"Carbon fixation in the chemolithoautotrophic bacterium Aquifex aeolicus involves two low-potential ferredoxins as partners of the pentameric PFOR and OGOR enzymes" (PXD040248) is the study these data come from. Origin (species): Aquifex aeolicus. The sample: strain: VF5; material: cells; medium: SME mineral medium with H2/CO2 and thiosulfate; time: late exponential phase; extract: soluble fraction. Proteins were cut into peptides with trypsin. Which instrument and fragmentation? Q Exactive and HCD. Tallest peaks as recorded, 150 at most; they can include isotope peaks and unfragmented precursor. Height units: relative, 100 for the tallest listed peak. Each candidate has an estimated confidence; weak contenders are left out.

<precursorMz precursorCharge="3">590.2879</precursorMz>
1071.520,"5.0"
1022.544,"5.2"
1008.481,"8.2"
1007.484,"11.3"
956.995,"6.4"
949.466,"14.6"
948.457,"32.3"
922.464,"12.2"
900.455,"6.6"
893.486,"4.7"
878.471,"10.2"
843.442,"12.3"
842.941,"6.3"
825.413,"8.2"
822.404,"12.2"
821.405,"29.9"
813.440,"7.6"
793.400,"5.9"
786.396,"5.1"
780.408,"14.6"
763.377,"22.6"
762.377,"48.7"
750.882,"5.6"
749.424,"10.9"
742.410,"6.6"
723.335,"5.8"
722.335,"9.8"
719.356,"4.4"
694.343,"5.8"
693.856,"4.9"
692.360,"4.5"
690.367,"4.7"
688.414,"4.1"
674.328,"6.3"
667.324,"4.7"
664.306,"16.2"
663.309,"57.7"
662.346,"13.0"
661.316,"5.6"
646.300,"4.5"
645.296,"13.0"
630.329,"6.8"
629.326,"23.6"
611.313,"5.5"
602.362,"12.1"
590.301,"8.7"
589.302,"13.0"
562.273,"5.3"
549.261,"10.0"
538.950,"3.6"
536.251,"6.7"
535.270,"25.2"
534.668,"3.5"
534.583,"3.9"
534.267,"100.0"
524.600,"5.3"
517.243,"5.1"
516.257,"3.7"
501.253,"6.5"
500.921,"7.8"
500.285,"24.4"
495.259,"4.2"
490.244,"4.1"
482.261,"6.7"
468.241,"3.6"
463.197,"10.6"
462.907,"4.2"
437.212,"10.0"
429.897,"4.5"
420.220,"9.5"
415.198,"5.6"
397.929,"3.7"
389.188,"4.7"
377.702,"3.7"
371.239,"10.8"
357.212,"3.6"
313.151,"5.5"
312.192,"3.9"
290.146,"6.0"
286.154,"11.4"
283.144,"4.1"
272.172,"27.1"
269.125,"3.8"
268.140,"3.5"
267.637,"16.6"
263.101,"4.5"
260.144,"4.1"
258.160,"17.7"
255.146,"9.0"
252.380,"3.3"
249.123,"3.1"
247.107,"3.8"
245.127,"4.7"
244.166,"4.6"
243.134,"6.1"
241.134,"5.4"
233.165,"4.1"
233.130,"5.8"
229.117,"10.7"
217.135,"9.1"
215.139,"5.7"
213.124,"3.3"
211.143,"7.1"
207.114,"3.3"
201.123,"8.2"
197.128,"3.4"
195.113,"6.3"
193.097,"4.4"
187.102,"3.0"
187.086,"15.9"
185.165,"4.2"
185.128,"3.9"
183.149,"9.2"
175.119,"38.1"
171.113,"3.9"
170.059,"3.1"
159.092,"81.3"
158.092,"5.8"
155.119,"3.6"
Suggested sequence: MKEFWVWVEPFDR
Estimated probability: 0.99
Alternatives: nothing close
Monoisotopic mass: 1767.8443 Da
Share of listed intensity explained: 54%
Bond coverage: 11 of 12
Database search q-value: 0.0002
Taxon: Aquifex aeolicus
Observed mass: 1767.842 Da
Assignments: 534.267 (y4), 159.092 (imm(W)), 663.309 (y5), 762.377 (y6), 175.119 (y1), 948.457 (y7), 821.405 (b6), 535.270 (y4 isotope), 763.377 (y6 isotope), 258.160 (internal-WV-28), 267.637 (y4^2), 949.466 (y7 isotope), 645.296 (y5-18), 822.404 (b6 isotope), 286.154 (internal-WV), 1007.484 (b7), 229.117 (internal-VE), 463.197 (internal-EFW), 437.212 (y3), 722.335 (b5), 217.135 (internal-PF-28), 201.123 (internal-VE-28), 1008.481 (b7 isotope), 536.251 (b4), 290.146 (y2), 723.335 (b5 isotope), 158.092 (y1-17), 415.198 (internal-WVE), 517.243 (y4-17), 389.188 (b3), 245.127 (internal-PF), 646.300 (y5-18 isotope), 263.101 (internal-FD), 260.144 (b2), 516.257 (y4-18), 268.140 (y4^2 isotope)